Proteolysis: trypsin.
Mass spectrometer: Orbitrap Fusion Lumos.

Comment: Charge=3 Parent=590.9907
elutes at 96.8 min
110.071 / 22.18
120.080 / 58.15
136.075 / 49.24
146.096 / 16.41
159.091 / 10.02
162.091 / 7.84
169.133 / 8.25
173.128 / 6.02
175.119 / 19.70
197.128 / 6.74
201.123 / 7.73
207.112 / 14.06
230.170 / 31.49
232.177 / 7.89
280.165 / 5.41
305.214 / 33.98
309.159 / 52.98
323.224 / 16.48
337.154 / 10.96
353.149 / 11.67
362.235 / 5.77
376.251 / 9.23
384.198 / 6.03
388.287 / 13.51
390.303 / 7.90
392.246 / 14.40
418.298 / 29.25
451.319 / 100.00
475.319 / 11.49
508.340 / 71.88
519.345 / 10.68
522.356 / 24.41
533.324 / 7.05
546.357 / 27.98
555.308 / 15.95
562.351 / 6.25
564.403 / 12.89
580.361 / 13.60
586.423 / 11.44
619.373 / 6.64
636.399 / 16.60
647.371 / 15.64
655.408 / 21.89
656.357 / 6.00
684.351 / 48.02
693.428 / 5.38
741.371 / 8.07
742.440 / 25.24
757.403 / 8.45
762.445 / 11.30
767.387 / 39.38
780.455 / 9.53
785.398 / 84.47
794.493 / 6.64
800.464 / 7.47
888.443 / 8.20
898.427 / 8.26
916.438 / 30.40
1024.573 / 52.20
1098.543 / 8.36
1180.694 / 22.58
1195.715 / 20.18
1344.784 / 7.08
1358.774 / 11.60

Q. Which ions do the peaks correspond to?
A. 451.319 (y1), 508.340 (y2), 655.408 (y3), 742.440 (y4), 392.246 (b1), 555.308 (b2), 684.351 (b3), 785.398 (b4), 916.438 (b5), 767.387 (b4-H2O), 898.427 (b5-H2O), 1098.543 (b7-H2O), 656.357 (a3), 757.403 (a4), 888.443 (a5), 173.128 (int(LS-CO)), 201.123 (int(LS)), 120.080 (immonium F), 136.075 (immonium Y), 305.214 (cleaved tag)

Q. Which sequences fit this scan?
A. [+304.2071]-SYETMLSFGK[+304.2071] (99%)

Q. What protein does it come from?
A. Receptor expression-enhancing protein 4 (Reep4, Q8K072), residues 114 to 123.

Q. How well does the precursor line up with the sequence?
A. Theory gives m/z 590.9912; the error is then -0.9 ppm.

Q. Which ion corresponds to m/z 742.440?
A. m/z 742.440 corresponds to y4, i.e. the last 4 residues (SFGK), charge 1+.